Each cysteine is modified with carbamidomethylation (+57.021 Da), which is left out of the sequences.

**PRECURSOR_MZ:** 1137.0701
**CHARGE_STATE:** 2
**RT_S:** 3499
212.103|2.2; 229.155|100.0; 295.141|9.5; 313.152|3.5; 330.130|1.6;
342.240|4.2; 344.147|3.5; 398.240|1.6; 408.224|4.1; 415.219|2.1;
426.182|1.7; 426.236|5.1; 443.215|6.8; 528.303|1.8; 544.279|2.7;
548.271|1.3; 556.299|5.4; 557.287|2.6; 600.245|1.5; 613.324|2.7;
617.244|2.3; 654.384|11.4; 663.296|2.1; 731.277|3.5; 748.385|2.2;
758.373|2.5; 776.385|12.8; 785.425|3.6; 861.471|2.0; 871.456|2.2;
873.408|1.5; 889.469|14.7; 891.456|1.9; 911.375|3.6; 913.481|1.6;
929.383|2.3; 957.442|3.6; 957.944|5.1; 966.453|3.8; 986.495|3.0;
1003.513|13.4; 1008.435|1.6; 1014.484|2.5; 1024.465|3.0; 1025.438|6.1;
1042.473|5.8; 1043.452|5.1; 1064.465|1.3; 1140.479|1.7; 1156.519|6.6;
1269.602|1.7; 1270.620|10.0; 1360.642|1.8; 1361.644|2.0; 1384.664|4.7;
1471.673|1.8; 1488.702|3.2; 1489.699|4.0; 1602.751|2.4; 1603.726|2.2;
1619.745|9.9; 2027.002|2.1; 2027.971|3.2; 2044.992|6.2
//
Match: LDDVLGYINPEMQMPNTLPL (very high)
Backbone bonds with an ion: 12 of 19
Measured neutral mass: 2272.126 Da
Stretches of unproven order: L1-D3, P10-M12, P15-T17, P19-L20
Labelled peaks:
- y_2, 229.155
- b_8, 889.469
- b_9, 1003.513
- b_7, 776.385
- y_6, 654.384
- y_11, 1270.620
- b_14, 1619.745
- internal-PNT-18, 295.141
- b_4, 443.215
- b_18, 2044.992
- b_5, 556.299
- internal-PNTL, 426.236
- y_12, 1384.664
- y_3, 342.240
- b_13 M+1, 1489.699
- y_7, 785.425
- b_3, 344.147
- internal-PNT, 313.152
- b_13, 1488.702
- b_6, 613.324
- b_7-18, 758.373
- internal-PEMQM, 617.244
- internal-NP, 212.103
- a_7, 748.385
- b_8-18, 871.456
- y_18-18, 2027.002
- a_4, 415.219
- a_8, 861.471
- b_12 M+1, 1361.644
- b_12, 1360.642
- a_5, 528.303
- b_13-17, 1471.673
- internal-DDV, 330.130
- y_8, 913.481

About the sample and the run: Sample: Homo sapiens. Fragmentation used: HCD.